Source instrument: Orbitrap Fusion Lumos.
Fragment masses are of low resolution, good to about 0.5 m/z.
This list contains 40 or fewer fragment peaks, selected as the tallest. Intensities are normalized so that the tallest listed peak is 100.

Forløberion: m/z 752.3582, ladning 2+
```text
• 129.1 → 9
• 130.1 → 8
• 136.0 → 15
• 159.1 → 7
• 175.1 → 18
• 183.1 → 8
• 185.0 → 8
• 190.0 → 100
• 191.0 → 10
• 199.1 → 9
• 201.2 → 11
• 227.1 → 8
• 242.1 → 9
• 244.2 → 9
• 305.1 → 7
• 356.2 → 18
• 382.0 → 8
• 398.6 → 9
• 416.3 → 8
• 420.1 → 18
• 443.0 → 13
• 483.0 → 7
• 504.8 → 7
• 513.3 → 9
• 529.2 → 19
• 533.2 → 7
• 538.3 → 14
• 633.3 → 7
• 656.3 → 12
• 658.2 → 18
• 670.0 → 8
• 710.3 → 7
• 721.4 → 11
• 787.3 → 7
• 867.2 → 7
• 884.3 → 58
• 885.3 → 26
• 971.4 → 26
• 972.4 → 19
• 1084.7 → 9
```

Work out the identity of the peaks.
175.1 (y1 +R); 416.3 (y3 +QL); 529.2 (y4 +I); 658.2 (y5 +E); 787.3 (y6 +E); 884.3 (y7 +P); 443.0 (y7++); 971.4 (y8 +S); 1084.7 (y9 +L); 190.0 (b1 +[Acetyl]-M[Oxidation]); 305.1 (b2 +D); 420.1 (b3 +D); 533.2 (b4 +L); 867.2 (y7-NH3); 885.3 (y7 13C); 972.4 (y8 13C)

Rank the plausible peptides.
#1 [Acetyl]-M[Oxidation]DDLSPEEIQLR [99%]

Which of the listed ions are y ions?
y1, y3, y4, y5, y6, y7, y8 and y9.